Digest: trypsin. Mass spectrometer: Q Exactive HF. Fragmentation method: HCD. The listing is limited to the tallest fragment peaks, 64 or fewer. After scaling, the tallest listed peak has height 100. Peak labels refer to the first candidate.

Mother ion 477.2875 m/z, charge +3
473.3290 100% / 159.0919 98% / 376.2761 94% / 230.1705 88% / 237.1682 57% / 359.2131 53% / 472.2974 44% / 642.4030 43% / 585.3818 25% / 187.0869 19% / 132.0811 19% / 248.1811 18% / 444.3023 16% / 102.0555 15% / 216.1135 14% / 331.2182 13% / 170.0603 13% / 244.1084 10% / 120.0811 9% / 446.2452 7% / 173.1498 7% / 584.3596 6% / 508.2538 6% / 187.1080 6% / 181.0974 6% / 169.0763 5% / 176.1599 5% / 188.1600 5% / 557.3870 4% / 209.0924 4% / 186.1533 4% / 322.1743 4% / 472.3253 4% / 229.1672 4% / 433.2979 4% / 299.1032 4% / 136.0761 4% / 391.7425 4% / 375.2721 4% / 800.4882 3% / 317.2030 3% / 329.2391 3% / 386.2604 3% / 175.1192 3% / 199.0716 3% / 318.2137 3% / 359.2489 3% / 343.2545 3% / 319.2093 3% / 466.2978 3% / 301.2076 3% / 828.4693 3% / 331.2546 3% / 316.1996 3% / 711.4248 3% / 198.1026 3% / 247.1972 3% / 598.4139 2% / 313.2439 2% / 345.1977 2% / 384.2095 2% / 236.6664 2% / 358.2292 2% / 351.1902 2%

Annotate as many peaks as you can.
376.2761 (y1 +K(tmt)) | 473.3290 (y2 +P) | 237.1682 (y2 2+) | 359.2131 (b1 +(tmt)-E) | 472.2974 (b2 +I) | 585.3818 (b3 +L) | 642.4030 (b4 +G) | 359.2489 (y1-NH3) | 584.3596 (y3-H2O) | 331.2182 (a1) | 444.3023 (a2) | 557.3870 (a3) | 216.1135 (int(GW-CO)) | 244.1084 (int(GW)) | 102.0555 (immonium E) | 159.0919 (immonium W) | 230.1705 (whole tag)

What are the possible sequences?
(tmt)-EILGWEPK(tmt) - 99%

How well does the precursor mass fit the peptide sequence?
A theoretical m/z of 477.2867 puts the error at +1.7 ppm.

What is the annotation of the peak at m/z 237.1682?
Identity of m/z 237.1682: y2 2+ - the last 2 residues (PK), charge 2+.